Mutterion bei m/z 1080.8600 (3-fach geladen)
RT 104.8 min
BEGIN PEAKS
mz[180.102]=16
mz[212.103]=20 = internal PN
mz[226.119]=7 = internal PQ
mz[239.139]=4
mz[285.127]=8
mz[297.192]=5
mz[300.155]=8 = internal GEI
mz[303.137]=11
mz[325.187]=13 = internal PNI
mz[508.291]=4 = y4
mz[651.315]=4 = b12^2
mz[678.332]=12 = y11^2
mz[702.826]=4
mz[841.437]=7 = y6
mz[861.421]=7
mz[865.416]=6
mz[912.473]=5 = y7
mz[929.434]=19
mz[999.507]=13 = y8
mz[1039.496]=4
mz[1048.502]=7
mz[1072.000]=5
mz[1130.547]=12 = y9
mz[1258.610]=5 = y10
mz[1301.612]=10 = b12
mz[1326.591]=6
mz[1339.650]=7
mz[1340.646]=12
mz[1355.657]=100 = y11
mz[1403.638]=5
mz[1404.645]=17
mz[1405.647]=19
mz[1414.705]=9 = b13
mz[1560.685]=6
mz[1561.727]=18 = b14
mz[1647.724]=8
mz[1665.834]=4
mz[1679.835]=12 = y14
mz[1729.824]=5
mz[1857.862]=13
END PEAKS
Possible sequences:
1. IAATMENAQK[+57.0215]GEIM[+15.9949]PNIPQMSAFWYAVR	0.15
2. [+57.0215]-IAATMENAQKGEIM[+15.9949]PNIPQMSAFWYAVR	0.05
3. IAATME[+57.0215]NAQKGEIM[+15.9949]PNIPQMSAFWYAVR	0.05
4. IAATMENAQKGE[+57.0215]IM[+15.9949]PNIPQMSAFWYAVR	0.05
Measured neutral mass: 3239.558 Da

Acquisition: This sample is of Homo sapiens origin. Experimental condition: material: recombinant DNMT3A1 (1-427) in complex with H3Kc36me2 nucleosomes; treatment: EDC/sulfo-NHS cross-linking; extract: gel bands above DNMT3A1 1-427, tryptic digest. Peptides were produced with trypsin as the protease. Spectra were acquired on Orbitrap Fusion Lumos.